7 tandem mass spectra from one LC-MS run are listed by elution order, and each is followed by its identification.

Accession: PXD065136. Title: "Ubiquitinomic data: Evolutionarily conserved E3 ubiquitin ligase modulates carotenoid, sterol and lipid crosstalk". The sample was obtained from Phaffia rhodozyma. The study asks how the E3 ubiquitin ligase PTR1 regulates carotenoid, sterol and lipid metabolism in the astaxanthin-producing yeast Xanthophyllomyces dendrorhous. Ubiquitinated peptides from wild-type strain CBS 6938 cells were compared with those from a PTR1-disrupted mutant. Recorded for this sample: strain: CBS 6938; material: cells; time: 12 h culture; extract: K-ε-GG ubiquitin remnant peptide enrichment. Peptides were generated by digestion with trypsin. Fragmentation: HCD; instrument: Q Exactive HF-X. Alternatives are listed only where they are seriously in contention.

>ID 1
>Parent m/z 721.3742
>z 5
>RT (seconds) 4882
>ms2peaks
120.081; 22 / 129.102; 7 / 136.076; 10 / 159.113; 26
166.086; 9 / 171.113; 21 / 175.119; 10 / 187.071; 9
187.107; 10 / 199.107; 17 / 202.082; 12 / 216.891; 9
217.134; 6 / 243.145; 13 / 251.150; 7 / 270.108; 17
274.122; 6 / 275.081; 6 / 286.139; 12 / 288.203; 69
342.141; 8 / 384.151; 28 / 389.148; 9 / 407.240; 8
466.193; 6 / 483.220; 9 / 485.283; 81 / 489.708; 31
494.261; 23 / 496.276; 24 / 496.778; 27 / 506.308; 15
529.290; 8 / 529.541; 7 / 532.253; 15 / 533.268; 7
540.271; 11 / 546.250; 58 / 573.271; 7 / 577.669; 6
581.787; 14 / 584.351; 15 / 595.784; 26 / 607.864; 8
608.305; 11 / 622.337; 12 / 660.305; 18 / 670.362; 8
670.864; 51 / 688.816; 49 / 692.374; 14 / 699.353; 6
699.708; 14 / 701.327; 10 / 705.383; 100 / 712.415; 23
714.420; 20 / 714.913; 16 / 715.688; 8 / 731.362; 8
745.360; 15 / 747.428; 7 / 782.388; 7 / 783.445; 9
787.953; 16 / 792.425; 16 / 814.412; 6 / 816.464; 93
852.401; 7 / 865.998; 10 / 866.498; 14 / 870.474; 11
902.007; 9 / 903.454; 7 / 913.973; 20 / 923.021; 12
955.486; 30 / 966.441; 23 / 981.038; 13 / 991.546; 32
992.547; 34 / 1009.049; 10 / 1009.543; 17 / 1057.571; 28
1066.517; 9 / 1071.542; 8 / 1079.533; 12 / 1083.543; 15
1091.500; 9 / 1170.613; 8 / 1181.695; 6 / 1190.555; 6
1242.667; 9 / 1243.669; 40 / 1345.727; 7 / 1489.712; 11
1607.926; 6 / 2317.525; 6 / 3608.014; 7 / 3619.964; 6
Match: SVEMHHEQLVEGLPGDNVGFNVKNVSVKDIRR
Probability: 0.90
Formula: C155H252N48O49S
Calculated mass: 3601.8423 Da
Intensity explained: 40%
Bonds covered: 15 of 31
Assigned peaks:
immonium F	120.081
a2	159.113
y1	175.119
b2	187.107
int. PGD	270.108
int. VEG	286.139
int. PGDN	384.151
int. PGDNV	483.220
b8^2	489.708
b9^2	546.250
y15^3	577.669
b10^2	595.784
y10^2	607.864
b11^2	660.305
b12^2	688.816
y19^3	705.383
y12^2	714.420
b13^2	745.360
y13^2	787.953
y14^2	816.464
y15^2	865.998
y15^2 isotope	866.498
y16^2	923.021
y18^2	1009.049
y18^2 isotope	1009.543
y19^2	1057.571
b9	1091.500
b10	1190.555
b13	1489.712
Probable second peptide in the scan: HLGVVGEC[Carbamidomethyl]NIQYALNPYSK (3+), giving b2 251.150, b4 407.240, y4 494.261, b5 506.308, y5 608.305, b7 692.374, y7 792.425, b8 852.401, y8 955.486, b9 966.441, b10 1079.533, y9 1083.543

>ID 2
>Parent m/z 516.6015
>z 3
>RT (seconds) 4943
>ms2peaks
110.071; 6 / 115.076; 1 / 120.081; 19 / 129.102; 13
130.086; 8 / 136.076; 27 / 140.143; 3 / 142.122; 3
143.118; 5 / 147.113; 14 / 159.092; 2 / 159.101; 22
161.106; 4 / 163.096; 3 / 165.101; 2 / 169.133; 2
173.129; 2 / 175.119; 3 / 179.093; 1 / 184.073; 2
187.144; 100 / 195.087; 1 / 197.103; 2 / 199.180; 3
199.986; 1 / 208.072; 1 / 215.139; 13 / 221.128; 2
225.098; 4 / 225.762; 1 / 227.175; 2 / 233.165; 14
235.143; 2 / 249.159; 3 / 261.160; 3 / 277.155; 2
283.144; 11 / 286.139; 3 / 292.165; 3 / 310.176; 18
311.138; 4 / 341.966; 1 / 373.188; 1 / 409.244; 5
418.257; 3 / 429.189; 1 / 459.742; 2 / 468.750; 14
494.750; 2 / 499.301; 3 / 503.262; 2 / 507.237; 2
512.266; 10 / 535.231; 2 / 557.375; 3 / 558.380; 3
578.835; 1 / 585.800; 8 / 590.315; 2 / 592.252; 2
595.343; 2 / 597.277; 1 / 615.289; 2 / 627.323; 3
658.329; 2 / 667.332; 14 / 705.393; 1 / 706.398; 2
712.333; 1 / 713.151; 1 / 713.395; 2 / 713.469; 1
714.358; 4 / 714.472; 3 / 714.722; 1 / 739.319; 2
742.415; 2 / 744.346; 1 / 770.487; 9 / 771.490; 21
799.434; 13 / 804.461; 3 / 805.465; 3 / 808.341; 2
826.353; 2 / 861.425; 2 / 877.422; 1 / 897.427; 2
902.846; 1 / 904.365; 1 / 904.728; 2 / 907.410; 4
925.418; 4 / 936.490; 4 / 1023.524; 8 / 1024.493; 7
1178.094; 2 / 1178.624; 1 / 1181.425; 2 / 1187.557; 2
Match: TLYFSHGFSVVYK
Probability: 0.99
Formula: C76H106N16O19
Calculated mass: 1546.7820 Da
Intensity explained: 62%
Bonds covered: 10 of 12
Assigned peaks:
immonium H	110.071
immonium F	120.081
y1-H2O	129.102
y1-NH3	130.086
immonium Y	136.076
y1	147.113
a2	187.144
int. HG	195.087
int. SH-CO	197.103
b2	215.139
int. SH	225.098
int. LY-CO	249.159
int. LY	277.155
int. YF-CO	283.144
y2-H2O	292.165
y2	310.176
int. YF	311.138
y3	409.244
int. FSHG	429.189
y8-H2O^2	459.742
y8^2	468.750
y9-H2O^2	503.262
y9^2	512.266
int. YFSH	535.231
y10^2	585.800
y5	595.343
y11-H2O^2	658.329
y11^2	667.332
y6	742.415
y7	799.434
y8	936.490
y9	1023.524

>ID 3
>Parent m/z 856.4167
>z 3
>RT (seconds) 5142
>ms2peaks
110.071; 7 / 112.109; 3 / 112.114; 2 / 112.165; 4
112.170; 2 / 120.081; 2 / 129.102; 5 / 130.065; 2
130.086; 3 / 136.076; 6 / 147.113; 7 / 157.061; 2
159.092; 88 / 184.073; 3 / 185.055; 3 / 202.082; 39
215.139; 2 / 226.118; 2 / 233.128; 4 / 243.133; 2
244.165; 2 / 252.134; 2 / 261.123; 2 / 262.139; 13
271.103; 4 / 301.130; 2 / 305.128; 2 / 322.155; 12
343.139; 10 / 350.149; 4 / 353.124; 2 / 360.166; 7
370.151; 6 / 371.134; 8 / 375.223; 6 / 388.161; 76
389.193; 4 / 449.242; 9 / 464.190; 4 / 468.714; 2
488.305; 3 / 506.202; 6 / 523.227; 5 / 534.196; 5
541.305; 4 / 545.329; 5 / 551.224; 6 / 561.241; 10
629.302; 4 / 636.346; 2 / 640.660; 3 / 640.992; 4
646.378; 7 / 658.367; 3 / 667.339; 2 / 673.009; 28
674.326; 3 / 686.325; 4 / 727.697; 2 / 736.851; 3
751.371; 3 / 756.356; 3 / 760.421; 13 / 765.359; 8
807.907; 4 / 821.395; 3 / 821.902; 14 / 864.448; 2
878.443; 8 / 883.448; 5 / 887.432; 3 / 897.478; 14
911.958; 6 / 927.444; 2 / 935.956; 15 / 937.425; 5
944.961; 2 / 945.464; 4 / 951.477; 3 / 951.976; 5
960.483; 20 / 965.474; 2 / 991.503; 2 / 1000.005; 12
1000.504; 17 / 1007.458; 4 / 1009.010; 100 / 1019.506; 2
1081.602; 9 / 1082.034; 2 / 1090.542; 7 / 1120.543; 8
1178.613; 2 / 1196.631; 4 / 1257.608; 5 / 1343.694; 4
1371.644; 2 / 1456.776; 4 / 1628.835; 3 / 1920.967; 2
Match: SNWYPPGHGDIFDALHNTGLIDK
Probability: 0.99
Formula: C117H167N31O35
Calculated mass: 2566.2241 Da
Intensity explained: 74%
Bonds covered: 19 of 22
Assigned peaks:
immonium H	110.071
immonium F	120.081
y1-H2O	129.102
y1-NH3	130.086
immonium Y	136.076
y1	147.113
immonium W	159.092
b2-H2O	184.073
b2-NH3	185.055
b2	202.082
int. YP-CO	233.128
int. PPG	252.134
int. YP	261.123
y2	262.139
int. NW	301.130
int. WY-CO	322.155
int. WY	350.149
a3	360.166
b3-H2O	370.151
b3-NH3	371.134
y3	375.223
b3	388.161
int. PPGH	389.193
y8^2	449.242
int. NWY	464.190
y4	488.305
a4	523.227
b4-NH3	534.196
y10^2	541.305
y5	545.329
b4	551.224
int. NWYP	561.241
y6	646.378
y7	760.421
y16^2	883.448
y8	897.478
y17^2	911.958
y18-H2O^2	951.477
y18-NH3^2	951.976
y18^2	960.483
y19-H2O^2	1000.005
y19-NH3^2	1000.504
y19^2	1009.010
y10	1081.602
y20-NH3^2	1082.034
y20^2	1090.542
y11-H2O	1178.613
y11	1196.631
y12	1343.694
y13	1456.776
y15	1628.835

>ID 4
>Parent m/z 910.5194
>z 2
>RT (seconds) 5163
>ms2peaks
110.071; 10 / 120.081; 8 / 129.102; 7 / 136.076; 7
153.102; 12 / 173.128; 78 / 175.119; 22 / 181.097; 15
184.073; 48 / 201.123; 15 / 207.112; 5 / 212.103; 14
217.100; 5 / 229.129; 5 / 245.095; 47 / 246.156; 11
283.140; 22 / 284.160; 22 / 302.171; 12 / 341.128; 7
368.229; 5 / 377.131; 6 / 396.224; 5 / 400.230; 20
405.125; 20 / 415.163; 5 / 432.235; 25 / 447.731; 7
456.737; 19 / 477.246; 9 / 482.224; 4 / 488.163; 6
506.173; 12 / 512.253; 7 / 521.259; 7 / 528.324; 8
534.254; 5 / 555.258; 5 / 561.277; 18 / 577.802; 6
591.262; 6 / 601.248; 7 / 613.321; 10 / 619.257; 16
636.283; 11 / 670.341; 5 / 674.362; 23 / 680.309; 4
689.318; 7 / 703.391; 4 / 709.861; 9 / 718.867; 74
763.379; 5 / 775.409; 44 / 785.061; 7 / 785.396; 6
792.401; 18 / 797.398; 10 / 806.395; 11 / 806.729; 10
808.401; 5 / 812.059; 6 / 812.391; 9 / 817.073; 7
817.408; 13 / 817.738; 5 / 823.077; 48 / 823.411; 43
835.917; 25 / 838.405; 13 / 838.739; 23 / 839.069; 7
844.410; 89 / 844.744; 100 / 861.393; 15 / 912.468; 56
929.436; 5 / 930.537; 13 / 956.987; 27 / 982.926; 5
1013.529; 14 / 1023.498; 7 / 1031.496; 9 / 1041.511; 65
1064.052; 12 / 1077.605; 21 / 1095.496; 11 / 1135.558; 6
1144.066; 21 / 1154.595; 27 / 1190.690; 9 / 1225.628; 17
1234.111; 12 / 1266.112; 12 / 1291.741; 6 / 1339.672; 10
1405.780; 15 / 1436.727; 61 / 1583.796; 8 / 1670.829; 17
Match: STLINTLFSTTIKPQR
Probability: 0.90
Formula: C81H138N22O25
Calculated mass: 1819.0203 Da
Intensity explained: 10%
Bonds covered: 9 of 15
Assigned peaks:
immonium F	120.081
y1	175.119
b3-H2O	284.160
b3	302.171
y3	400.230
y4	528.324
b6-NH3	613.321
y12^2	703.391
y8	930.537
y9	1077.605
y10	1190.690
y11	1291.741
y12	1405.780

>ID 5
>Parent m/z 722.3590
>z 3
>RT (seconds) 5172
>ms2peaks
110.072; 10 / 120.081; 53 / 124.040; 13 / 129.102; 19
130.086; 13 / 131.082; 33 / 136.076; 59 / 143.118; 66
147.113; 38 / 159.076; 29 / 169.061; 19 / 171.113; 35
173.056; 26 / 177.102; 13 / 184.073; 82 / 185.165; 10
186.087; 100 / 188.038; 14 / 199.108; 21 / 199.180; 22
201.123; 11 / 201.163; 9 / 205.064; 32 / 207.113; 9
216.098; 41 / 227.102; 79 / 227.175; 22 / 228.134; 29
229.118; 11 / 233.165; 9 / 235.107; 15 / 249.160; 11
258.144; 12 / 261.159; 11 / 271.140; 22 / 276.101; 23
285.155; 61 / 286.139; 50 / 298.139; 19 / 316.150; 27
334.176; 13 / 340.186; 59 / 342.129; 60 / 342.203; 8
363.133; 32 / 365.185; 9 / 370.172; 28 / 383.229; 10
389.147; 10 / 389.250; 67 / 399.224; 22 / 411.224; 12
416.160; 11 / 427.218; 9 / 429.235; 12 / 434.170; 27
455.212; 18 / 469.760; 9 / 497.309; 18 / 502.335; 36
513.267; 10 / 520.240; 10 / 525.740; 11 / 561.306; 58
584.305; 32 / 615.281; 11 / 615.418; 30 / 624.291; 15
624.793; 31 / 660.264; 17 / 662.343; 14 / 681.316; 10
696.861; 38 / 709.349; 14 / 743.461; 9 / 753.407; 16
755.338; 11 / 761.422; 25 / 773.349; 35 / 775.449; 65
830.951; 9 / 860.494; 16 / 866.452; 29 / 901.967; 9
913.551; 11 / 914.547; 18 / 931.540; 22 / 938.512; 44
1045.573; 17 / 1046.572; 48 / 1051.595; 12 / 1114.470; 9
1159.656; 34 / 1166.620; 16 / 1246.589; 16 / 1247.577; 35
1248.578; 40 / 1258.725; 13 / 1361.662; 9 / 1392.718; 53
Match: SAGM[Oxidation]APELPEDLYC[Carbamidomethyl]LIK[GG]K
Probability: 0.99
Formula: C94H153N23O31S2
Calculated mass: 2164.0544 Da
Intensity explained: 40%
Bonds covered: 14 of 17
Assigned peaks:
y1-H2O	129.102
y1-NH3	130.086
a2	131.082
immonium Y	136.076
y1	147.113
b2	159.076
b3	216.098
int. AGM[Oxidation]	276.101
int. APE	298.139
int. PEL	340.186
int. PED	342.129
b4	363.133
b5-CH4SO	370.172
y2	389.250
int. APEL	411.224
b5-H2O	416.160
b5	434.170
int. LPED	455.212
y6^2	469.760
y3	502.335
y4	615.418
b7	660.264
y10^2	696.861
b8-CH4SO	709.349
y11^2	753.407
b8-H2O	755.338
b8	773.349
y5	775.449
y13^2	866.452
y14^2	901.967
y6	938.512
y7	1051.595
b11	1114.470
y8	1166.620
y10	1392.718

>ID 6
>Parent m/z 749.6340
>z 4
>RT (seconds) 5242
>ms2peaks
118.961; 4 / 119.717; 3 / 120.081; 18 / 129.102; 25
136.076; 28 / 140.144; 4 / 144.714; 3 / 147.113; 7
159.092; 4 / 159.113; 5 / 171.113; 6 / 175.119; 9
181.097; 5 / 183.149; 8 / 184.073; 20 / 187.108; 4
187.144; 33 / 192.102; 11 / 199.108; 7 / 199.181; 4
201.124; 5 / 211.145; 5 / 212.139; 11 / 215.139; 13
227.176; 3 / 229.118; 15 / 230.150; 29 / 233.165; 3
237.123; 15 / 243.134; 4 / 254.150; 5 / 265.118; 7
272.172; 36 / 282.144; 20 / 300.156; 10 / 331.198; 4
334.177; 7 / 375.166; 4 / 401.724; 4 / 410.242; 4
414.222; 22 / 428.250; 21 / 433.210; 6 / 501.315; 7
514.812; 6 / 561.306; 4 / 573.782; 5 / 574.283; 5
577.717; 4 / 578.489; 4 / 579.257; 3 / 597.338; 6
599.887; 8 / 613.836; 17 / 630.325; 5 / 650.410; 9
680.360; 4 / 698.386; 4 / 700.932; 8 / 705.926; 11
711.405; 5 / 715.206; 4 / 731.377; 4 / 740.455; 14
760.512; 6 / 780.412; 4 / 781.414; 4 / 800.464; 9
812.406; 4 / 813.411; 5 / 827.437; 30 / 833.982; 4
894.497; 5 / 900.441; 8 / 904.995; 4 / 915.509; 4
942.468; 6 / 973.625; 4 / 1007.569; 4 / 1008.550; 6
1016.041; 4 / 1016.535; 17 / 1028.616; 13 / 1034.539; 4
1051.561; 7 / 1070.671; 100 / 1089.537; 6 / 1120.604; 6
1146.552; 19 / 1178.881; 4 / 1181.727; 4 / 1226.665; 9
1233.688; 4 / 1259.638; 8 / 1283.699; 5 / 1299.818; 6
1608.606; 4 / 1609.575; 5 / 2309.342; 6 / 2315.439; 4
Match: YTQSGGVRPFGISC[Carbamidomethyl]LLIGFDPNDTKPR
Probability: 0.90
Formula: C133H207N37O40S
Calculated mass: 2994.5022 Da
Intensity explained: 25%
Bonds covered: 10 of 26
Assigned peaks:
immonium F	120.081
immonium Y	136.076
y1	175.119
a2	237.123
b2	265.118
y2	272.172
b3-H2O	375.166
y7^2	414.222
int. IGFD	433.210
y4	501.315
y10^2	573.782
y10^2 isotope	574.283
y11^2	630.325
b15^2	812.406
y7	827.437
y8	942.468
y9	1089.537
y10	1146.552
y11	1259.638

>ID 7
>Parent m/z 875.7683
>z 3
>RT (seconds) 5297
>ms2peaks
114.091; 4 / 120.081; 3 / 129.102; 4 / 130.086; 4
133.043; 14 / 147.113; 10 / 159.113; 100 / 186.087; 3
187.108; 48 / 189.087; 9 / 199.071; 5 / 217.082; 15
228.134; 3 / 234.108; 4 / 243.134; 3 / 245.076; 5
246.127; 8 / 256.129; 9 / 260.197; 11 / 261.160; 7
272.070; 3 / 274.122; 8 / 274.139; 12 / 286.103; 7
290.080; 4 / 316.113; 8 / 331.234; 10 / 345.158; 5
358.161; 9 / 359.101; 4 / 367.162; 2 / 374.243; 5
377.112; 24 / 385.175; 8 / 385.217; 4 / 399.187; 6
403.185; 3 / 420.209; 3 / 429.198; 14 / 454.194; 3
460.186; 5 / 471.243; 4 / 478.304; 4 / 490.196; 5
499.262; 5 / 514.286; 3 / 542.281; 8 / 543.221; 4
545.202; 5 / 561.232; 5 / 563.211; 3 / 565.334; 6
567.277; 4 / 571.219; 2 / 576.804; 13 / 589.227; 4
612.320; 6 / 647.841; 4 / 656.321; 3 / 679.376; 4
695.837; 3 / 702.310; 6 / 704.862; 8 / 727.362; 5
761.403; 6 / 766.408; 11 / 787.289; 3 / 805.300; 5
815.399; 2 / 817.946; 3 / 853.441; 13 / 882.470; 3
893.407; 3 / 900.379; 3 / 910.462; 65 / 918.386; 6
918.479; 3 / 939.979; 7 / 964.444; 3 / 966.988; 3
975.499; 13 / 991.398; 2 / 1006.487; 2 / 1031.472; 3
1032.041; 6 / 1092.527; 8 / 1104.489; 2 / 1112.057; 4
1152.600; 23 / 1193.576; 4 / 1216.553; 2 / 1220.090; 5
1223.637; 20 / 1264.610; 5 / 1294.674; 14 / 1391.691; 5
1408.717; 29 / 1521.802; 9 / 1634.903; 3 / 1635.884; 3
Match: SVSEC[Carbamidomethyl]LADELINAAK[GG]GSSNSFAIK
Probability: 0.99
Formula: C110H181N31O41S
Calculated mass: 2624.2752 Da
Intensity explained: 82%
Bonds covered: 22 of 23
Assigned peaks:
immonium F	120.081
y1-H2O	129.102
y1-NH3	130.086
immonium C(cam)	133.043
y1	147.113
a2	159.113
int. NA	186.087
b2	187.108
int. SE-CO	189.087
int. SE-H2O	199.071
int. SE	217.082
int. IN	228.134
int. EL	243.134
int. DE	245.076
int. C[Carbamidomethyl]L-CO	246.127
b3-H2O	256.129
y2	260.197
int. EC[Carbamidomethyl]-H2O	272.070
int. C[Carbamidomethyl]L	274.122
b3	274.139
int. EC[Carbamidomethyl]	290.080
int. ADE	316.113
y3	331.234
int. C[Carbamidomethyl]LA	345.158
int. DEL	358.161
int. SEC[Carbamidomethyl]-H2O	359.101
int. SEC[Carbamidomethyl]	377.112
b4-H2O	385.175
int. AAK[GG]	385.217
b4	403.185
int. LADE	429.198
int. C[Carbamidomethyl]LAD	460.186
int. DELI	471.243
y4	478.304
int. SEC[Carbamidomethyl]L	490.196
int. NAAK[GG]	499.262
b5-H2O	545.202
b5	563.211
y5	565.334
y10^2	576.804
y11^2	612.320
y12^2	647.841
y6	679.376
y13^2	704.862
y14^2	761.403
y7	766.408
y15^2	817.946
y8	853.441
y16^2	882.470
y9	910.462
y17^2	939.979
y18-NH3^2	966.988
y18^2	975.499
b9	991.398
y19^2	1032.041
b10	1104.489
y20^2	1112.057
y10	1152.600
y22^2	1220.090
y11	1223.637
y12	1294.674
y13-NH3	1391.691
y13	1408.717
y14	1521.802